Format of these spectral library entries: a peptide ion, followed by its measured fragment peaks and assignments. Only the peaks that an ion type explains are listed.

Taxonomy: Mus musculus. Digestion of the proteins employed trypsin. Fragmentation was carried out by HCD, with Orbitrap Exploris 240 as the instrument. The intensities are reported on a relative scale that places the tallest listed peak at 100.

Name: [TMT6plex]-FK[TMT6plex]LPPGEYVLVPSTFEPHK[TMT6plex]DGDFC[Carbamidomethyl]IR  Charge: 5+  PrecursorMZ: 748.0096
110.071 10 H immonium
120.081 23 F immonium
136.076 30 Y immonium
175.119 8 y1
230.170 14 whole tag
268.129 5 int. PST-H2O
286.140 3 int. PST
424.293 12 b3(2+)
491.921 4 y10(3+)
549.857 7 b6(2+)
562.250 3 int. PSTFE
595.302 14 y4
614.378 69 b7(2+)
620.318 5 y8(2+)
679.002 6 y15(3+)
695.910 100 b8(2+)
737.377 33 y10(2+)
745.444 75 b9(2+)
767.350 12 y6
801.898 4 y11(2+)
801.986 24 b10(2+)
847.581 8 b3
875.433 5 y12(2+)
882.376 4 y7
925.956 5 y13(2+)
969.471 10 y14(2+)
1008.993 3 y15-H2O(2+)
1009.494 6 y15-NH3(2+)
1017.999 55 y15(2+)
1067.533 4 y16(2+)
1473.749 7 y10
Match probability: 0.99

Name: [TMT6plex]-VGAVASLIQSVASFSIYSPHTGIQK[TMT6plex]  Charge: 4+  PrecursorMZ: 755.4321
110.071 33 H immonium
120.081 50 F immonium
136.075 51 Y immonium
201.123 16 int. SL
230.169 49 whole tag
235.108 19 int. SF
235.119 23 int. PH
242.150 16 int. IQ
376.276 41 y1
447.770 16 y6-H2O(2+)
456.777 24 y6(2+)
457.297 21 b3
496.298 17 y7-H2O(2+)
504.335 25 y2
505.302 31 y7(2+)
548.818 13 y8(2+)
556.365 34 b4
617.421 15 y3
627.401 40 b5
674.437 48 y4
696.424 69 b6-H2O
714.435 100 b6
730.411 18 y11(2+)
775.485 60 y5
799.520 14 a7
809.510 33 b7-H2O
827.518 98 b7
847.459 11 y13(2+)
847.961 18 y13(2+) iso1
882.977 14 y14(2+)
912.545 20 y6
940.602 48 b8
1009.599 86 y7
1096.628 34 y8
1137.682 12 b10-H2O
1155.693 12 b10
1259.697 22 y9
Match probability: 0.99

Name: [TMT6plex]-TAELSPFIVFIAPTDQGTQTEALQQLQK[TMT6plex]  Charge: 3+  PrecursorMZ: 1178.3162
120.081 31 F immonium
201.123 7 int. LS
217.134 10 int. PF-CO
230.170 36 whole tag
245.129 12 int. PF
314.135 11 int. PTD
358.213 11 int. PFI
376.276 50 y1
442.193 11 int. PTDQ
487.307 8 y2-NH3
504.334 33 y2
531.297 16 b3
617.419 21 y3
644.382 36 b4
703.419 9 a5
713.402 21 b5-H2O
731.413 100 b5
745.477 19 y4
873.534 25 y5
975.535 75 b7
986.619 10 y6
1057.660 12 y7
1058.662 16 y7 iso1
1088.620 46 b8
1186.702 11 y8
1187.690 48 b9
1287.752 16 y9
1334.756 18 b10
1335.761 25 b10 iso1
1447.842 8 b11
1448.848 9 b11 iso1
1518.875 14 b12
1519.879 16 b12 iso1
Match probability: 0.99